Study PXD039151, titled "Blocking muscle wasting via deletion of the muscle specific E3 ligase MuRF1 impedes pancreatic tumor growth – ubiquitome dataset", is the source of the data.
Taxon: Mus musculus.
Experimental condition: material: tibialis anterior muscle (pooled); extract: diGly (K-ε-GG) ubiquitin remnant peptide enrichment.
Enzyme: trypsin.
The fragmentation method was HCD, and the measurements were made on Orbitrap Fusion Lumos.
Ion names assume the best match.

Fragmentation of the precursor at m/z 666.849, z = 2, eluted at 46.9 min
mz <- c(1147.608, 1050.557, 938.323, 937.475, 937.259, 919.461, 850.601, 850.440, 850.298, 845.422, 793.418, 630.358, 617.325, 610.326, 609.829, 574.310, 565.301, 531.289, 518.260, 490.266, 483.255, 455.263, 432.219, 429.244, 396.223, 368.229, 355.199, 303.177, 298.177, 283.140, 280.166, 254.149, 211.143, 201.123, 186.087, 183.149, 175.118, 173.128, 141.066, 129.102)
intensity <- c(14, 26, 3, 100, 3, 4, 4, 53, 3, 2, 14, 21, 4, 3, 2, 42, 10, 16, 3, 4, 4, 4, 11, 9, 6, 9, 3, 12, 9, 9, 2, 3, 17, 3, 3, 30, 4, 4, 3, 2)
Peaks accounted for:
- 175.12: y1
- 303.18: y2
- 432.22: y3
- 531.29: y4
- 630.36: y5
- 793.42: y6
- 850.44: y7
- 937.48: y8
- 1050.56: y9
- 1147.61: y10
- 574.31: y10(2+)
- 609.83: y11(2+)
- 186.09: b3
- 283.14: b4
- 396.22: b5
- 483.26: b6
- 919.46: y8-H2O
- 565.30: y10-H2O(2+)
- 368.23: a5
- 455.26: a6
- 173.13: internal-LS-CO
- 183.15: internal-PL-CO
- 201.12: internal-LS
- 211.14: internal-PL
- 280.17: internal-PLS-H2O
- 298.18: internal-PLS
- 355.20: internal-PLSG
- 518.26: internal-PLSGY
- 617.33: internal-PLSGYV
- 610.33: y11(2+)+i
Potential peptides:
1. GGAPLSGYVVEQR	secure, 99%
Monoisotopic mass: 1331.6834 Da; Backbone bonds with an ion: 11 of 12; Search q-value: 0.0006; Protein: Titin (Ttn, A2ASS6); Protein positions: 31649-31661; Protein's organism: Mus musculus; Precursor neutral mass: 1331.683 Da; Peptide ends: one end was not made by the enzyme